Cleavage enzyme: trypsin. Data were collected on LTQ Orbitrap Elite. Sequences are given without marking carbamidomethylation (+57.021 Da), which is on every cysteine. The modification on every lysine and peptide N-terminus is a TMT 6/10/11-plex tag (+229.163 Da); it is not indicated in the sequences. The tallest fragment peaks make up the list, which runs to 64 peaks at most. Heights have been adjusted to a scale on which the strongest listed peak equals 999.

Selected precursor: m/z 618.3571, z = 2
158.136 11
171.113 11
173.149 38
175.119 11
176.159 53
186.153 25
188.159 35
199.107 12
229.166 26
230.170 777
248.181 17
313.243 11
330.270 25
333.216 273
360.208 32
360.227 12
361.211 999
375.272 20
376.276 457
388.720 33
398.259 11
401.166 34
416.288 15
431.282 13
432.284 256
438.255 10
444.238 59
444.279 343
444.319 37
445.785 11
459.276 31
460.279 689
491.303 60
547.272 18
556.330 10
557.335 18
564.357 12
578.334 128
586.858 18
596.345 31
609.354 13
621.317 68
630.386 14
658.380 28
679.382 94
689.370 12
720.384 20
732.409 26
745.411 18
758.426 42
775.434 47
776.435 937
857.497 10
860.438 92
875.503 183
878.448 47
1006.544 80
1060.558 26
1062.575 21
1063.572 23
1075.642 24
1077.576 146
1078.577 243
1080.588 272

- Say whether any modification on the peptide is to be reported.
  No.

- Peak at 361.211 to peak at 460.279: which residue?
  The residue matching the gap of 99.068 is valine (V), residue mass 99.068.

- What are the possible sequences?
  MVPTSDK
Estimated confidence: secure, 99%

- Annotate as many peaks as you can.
  int(PT-CO) = 171.11 | int(PT) = 199.11 | intact tag = 230.17 | a1+ = 333.22 | b1+ = 361.21 | y1+ = 376.28 | y5++ = 388.72 | int(PTSD) = 401.17 | a2+ = 432.28 | y6++ = 438.26 | b2+ = 460.28 | y2+ = 491.30 | b3+ = 557.34 | y3+ = 578.33 | prec-H2O++ = 609.35 | a4+ = 630.39 | b4+ = 658.38 | y4+ = 679.38 | b5+ = 745.41 | y5-H2O+ = 758.43 | y5+ = 776.44 | y6-H2O+ = 857.50 | b6+ = 860.44 | y6+ = 875.50